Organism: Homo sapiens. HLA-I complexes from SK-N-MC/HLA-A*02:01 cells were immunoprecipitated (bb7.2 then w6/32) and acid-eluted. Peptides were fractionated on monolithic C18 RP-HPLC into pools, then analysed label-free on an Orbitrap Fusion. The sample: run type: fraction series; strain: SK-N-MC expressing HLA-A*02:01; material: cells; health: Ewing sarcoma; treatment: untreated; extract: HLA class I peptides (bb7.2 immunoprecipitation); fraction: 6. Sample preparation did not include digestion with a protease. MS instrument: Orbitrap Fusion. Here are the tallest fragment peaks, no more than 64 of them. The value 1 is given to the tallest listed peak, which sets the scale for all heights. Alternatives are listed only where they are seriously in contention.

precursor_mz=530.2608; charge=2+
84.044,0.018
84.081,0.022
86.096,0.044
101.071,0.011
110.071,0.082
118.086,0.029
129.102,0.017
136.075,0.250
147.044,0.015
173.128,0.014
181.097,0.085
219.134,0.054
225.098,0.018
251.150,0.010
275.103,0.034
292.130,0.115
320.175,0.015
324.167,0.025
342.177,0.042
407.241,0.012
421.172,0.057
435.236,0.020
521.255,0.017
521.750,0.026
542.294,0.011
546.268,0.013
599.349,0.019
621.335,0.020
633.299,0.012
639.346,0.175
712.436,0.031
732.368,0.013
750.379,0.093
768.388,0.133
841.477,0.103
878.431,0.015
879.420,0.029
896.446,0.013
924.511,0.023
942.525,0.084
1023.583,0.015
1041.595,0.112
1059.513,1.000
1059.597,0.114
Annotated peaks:
118.086 → y1
342.177 → y3
542.294 → y5
639.346 → y6
320.175 → y6^2+
768.388 → y7
896.446 → y8
292.130 → b2
421.172 → b3
324.167 → y3-H2O
621.335 → y6-H2O
750.379 → y7-H2O
878.431 → y8-H2O
879.420 → y8-NH3
275.103 → b2-NH3
521.255 → parent-H2O^2+
521.750 → parent-NH3^2+
1059.513 → parent
225.098 → int. HS
251.150 → int. LH
435.236 → int. PSLH
84.044 → imm E-H2O
86.096 → imm L/I
101.071 → imm Q
110.071 → imm H
136.075 → imm Y
Top hit: YQEPSLHSV 0.99
Elemental formula: C47H70N12O16; Monoisotopic mass: 1058.5033 Da; Cleavages seen: 6 of 8; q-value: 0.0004; Protein match: Fibroblast growth factor 11 (FGF11, Q92914); Location: 206-214; Organism: Homo sapiens; Measured neutral mass: 1058.507 Da; Residues the ladder does not order: S5-L6, H7-S8
Probably co-isolated: KTIQQLETV, 2+, precursor 530.31. Ions: y2 219.134, b5 599.349, b6 712.436, b7 841.477, b8 942.525